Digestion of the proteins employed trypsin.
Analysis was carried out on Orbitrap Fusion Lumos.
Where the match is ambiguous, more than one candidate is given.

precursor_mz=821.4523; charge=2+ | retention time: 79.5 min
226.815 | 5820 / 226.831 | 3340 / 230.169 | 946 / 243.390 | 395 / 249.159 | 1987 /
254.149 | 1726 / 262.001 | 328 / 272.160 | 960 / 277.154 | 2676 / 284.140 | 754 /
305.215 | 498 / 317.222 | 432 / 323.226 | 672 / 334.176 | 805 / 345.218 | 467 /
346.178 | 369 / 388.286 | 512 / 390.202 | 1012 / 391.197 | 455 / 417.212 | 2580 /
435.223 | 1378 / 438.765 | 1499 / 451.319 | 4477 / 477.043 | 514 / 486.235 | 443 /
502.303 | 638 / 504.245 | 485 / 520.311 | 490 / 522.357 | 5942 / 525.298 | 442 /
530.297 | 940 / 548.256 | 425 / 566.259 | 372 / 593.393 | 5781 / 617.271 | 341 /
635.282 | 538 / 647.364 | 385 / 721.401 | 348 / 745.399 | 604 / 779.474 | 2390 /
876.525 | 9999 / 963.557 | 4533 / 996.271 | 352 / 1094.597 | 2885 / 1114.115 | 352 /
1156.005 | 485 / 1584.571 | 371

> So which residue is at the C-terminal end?
That is lysine (K).

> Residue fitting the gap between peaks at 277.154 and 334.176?
The spacing comes out at 57.022. That corresponds to glycine (G), residue mass 57.021.

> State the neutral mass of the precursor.
From (m/z − 1.00728) × 2 we get 1640.890 Da.

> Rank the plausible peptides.
* YLGTIMSPWAAK(tmtpro) (prob. 99%)

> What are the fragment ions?
  249.16 a_2
  254.15 int LGT-H2O
  272.16 int LGT
  277.15 b_2
  284.14 int PW
  305.22 tag ion
  334.18 b_3
  346.18 int TIM
  417.21 b_4-H2O
  435.22 b_4
  451.32 y_1
  522.36 y_2
  530.30 b_5-H2O
  593.39 y_3
  779.47 y_4
  876.53 y_5
  963.56 y_6
  1094.60 y_7

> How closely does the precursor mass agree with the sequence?
Compared with the calculated m/z (821.4533), the error amounts to -1.2 ppm.

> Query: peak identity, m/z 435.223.
For m/z 435.223, the assignment is b_4: the first 4 residues (YLGT), charge 1+.

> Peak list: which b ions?
b2, b3 and b4.